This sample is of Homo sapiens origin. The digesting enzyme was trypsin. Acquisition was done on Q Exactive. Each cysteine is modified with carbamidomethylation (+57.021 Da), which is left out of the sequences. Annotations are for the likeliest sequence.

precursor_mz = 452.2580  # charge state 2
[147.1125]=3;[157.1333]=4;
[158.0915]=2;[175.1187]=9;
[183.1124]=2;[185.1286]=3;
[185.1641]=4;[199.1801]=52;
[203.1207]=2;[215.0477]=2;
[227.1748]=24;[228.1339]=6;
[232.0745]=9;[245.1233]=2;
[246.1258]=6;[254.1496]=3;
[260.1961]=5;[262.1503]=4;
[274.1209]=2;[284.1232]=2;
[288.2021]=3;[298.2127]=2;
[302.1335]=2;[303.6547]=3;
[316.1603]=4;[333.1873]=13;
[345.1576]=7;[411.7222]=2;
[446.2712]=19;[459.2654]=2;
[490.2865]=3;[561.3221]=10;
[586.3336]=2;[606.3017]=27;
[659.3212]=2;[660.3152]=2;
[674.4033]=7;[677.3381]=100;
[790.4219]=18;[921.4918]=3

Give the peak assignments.
- int. LA-CO, 157.1333
- y1-NH3, 158.0915
- y1, 175.1187
- int. LA, 185.1286
- a2, 199.1801
- b2, 227.1748
- int. AC, 232.0745
- y2-NH3, 245.1233
- int. CI-CO, 246.1258
- y2, 262.1503
- int. CI, 274.1209
- b3, 298.2127
- y5²⁺, 303.6547
- y3-NH3, 316.1603
- y3, 333.1873
- int. LAC, 345.1576
- y4, 446.2712
- y5, 606.3017
- y6-H2O, 659.3212
- y6-NH3, 660.3152
- y6, 677.3381
- y7, 790.4219

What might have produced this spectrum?
LLACIASR
Assignment confidence: highly likely, 90%
Close rivals: -

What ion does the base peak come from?
That peak, m/z 677.3381, is y6: the last 6 residues (ACIASR), charge 1+.

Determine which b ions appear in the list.
b2 and b3.

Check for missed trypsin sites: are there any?
Missed cleavages: none.